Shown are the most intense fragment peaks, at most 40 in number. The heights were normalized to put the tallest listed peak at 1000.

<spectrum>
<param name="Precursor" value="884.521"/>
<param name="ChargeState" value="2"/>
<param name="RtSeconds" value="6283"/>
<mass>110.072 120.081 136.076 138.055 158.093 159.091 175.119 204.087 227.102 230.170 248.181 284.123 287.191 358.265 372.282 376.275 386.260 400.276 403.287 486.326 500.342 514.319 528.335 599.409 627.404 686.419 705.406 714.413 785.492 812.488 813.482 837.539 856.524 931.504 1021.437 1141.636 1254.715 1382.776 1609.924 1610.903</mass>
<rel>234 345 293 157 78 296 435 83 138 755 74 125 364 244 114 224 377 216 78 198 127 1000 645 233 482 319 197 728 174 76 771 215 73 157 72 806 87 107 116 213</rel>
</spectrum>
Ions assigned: 175.119 y_1; 705.406 y_6; 931.504 y_8; 1141.636 y_10; 1254.715 y_11; 1382.776 y_12; 287.191 b_1; 386.260 b_2; 514.319 b_3; 627.404 b_4; 837.539 b_6; 158.093 y_1-NH3; 358.265 a_2; 486.326 a_3; 599.409 a_4; 227.102 int PE; 284.123 int PEG; 120.081 imm. F; 230.170 tag ion
Best candidate: (tmt)-GVQIPLPEGINFVR - 99%
Formula: C79[13C]4H135N20[15N]O21; Bonds covered: 7 of 13; Organism: Canis lupus; Measured neutral mass: 1767.027 Da; Order taken from the database: P5-L6, P7-E8, G9-V13

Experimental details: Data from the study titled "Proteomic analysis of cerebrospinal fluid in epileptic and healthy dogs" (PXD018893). Derived from Canis lupus familiaris. Recorded for this sample: material: cerebrospinal fluid. The protease used was trypsin. Run on Q Exactive Plus.